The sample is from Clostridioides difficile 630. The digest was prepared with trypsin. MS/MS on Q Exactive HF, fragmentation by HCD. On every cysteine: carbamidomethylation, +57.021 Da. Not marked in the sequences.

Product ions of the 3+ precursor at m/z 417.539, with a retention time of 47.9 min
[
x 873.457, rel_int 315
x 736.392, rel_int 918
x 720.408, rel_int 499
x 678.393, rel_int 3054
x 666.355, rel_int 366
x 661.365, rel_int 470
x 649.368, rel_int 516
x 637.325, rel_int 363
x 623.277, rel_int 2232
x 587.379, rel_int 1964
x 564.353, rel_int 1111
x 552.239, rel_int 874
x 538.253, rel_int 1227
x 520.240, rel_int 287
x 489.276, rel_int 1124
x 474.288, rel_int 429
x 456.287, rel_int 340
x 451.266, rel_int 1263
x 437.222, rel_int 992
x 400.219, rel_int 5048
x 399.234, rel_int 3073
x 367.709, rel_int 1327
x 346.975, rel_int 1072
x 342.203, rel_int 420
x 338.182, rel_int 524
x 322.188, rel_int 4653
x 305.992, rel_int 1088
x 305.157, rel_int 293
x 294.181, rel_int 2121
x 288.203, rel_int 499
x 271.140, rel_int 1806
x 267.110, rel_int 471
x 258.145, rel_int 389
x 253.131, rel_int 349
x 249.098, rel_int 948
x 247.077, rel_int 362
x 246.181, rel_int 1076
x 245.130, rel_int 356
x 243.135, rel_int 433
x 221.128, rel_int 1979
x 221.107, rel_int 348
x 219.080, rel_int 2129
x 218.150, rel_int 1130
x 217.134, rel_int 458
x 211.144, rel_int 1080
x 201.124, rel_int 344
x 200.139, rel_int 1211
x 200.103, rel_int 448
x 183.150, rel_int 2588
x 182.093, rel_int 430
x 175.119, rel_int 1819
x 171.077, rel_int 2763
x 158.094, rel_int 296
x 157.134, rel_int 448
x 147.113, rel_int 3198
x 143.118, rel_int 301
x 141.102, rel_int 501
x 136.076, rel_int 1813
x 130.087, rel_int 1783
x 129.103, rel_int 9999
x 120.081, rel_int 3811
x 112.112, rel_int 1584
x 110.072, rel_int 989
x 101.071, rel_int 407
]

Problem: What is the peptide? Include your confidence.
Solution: TFEHVVEDFK - 0.99

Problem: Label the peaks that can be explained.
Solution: y1 +K at 147.113; y2 +F at 294.181; y4 +ED at 538.253; y5 +V at 637.325; y6 +V at 736.392; y7 +H at 873.457; y7++ at 437.222; y1-H2O at 129.103; y1-NH3 at 130.087; y4-H2O at 520.240; a2 at 221.128; immonium H at 110.072; immonium F at 120.081